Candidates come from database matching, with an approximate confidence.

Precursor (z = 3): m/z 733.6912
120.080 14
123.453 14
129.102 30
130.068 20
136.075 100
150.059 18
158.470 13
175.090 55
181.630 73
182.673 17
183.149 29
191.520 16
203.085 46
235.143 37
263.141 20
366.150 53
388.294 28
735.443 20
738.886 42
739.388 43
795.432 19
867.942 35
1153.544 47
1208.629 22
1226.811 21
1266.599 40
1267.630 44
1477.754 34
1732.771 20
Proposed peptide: MAYVSGNPILNDEEYDKLK (90%)
Matched intensity: 57%
Backbone bonds with an ion: 7 of 18
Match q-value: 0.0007
Precursor neutral mass: 2198.052 Da
Cleavage: one end was not made by the enzyme
Residues the ladder does not order: M1-A2, S5-N7, P8-L10, N11-E13, E14-D16, K17-K19
Labelled peaks: {"imm Y": 136.075, "a2": 175.090, "b3": 366.150, "y9": 1153.544, "b2": 203.085, "y12^2 13C": 739.388, "y12^2": 738.886, "internal-YV-28": 235.143, "y15^2": 867.942, "y1-18": 129.102, "y3": 388.294, "internal-YV": 263.141, "y6": 795.432}

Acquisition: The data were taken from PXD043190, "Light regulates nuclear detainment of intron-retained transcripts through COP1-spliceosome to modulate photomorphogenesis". This sample is of Arabidopsis thaliana origin. Sample details: genotype: DCS2 overexpression (YFP tag); treatment: immunoprecipitation bait DCS2 (YFP tag). Proteolysis was carried out with trypsin. Run on Orbitrap Fusion, fragmented with HCD.